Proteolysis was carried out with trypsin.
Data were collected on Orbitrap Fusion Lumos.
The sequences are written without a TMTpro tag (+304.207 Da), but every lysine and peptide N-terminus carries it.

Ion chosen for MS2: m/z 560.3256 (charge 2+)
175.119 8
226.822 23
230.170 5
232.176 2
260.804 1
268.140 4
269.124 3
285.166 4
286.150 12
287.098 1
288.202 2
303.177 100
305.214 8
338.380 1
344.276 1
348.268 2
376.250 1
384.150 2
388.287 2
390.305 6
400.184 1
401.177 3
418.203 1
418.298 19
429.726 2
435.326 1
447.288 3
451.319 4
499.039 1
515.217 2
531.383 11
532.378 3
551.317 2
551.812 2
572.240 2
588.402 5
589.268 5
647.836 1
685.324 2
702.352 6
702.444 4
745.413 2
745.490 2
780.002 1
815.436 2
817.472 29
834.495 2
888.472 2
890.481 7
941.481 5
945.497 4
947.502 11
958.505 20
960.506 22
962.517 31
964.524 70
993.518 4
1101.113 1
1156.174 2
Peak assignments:
303.177: y2
817.472: b5
418.298: b1
286.150: y2-NH3
531.383: b2
175.119: y1
305.214: intact tag
702.352: y6
390.305: a1
588.402: b3
589.268: y5
285.166: y2-H2O
702.444: b4
401.177: y3-NH3
551.812: precursor-NH3++
515.217: y4-NH3
572.240: y5-NH3
685.324: y6-NH3
551.317: precursor-H2O++
418.203: y3
287.098: int. GND
400.184: int. LGND
First choice: LLGNDQR (confidence 0.99)
Modified residues: only the fixed ones | Elemental formula: C41[13C]7H83N13[15N]2O15 | Theoretical neutral mass: 1118.6369 Da | Residues whose order the peaks leave open: none